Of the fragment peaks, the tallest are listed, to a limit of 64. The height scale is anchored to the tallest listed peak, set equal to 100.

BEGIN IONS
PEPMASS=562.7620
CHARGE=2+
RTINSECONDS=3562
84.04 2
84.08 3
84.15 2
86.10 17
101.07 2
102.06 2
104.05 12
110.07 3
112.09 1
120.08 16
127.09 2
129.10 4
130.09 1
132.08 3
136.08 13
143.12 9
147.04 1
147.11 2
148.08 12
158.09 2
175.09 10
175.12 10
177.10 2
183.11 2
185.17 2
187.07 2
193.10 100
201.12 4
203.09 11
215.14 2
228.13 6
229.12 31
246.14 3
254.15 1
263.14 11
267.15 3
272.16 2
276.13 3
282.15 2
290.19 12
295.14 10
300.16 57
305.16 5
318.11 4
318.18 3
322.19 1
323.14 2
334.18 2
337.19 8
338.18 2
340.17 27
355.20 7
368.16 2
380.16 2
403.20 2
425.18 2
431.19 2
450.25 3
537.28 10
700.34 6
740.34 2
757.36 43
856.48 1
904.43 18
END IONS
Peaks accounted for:
m/z 112.09: imm(R-NH3)
m/z 120.08: imm(F)
m/z 136.08: imm(Y)
m/z 158.09: y1-NH3
m/z 175.12: y1
m/z 193.10: a1
m/z 276.13: int. GAF
m/z 305.16: y2-NH3
m/z 322.19: y2
m/z 340.17: a2
m/z 368.16: b2
m/z 425.18: b3
m/z 450.25: y4
m/z 537.28: y5
m/z 700.34: y6
m/z 740.34: y7-NH3
m/z 757.36: y7
m/z 904.43: y8
Best candidate: [+57.0215]-YFGYSGAFR 85%
Elemental formula: C54H69N13O14 | Theoretical neutral mass: 1123.5087 Da | Bonds covered: 7 of 8 | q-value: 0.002 | Precursor neutral mass: 1123.509 Da

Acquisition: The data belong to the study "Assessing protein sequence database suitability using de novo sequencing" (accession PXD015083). Experimental condition: organism: Leucoraja erinacea (little skate); material: ampullae of Lorenzini hydrogel; extract: tryptic digest, MCX solid phase extraction. Proteolysis was carried out with trypsin. Ions fragmented via HCD.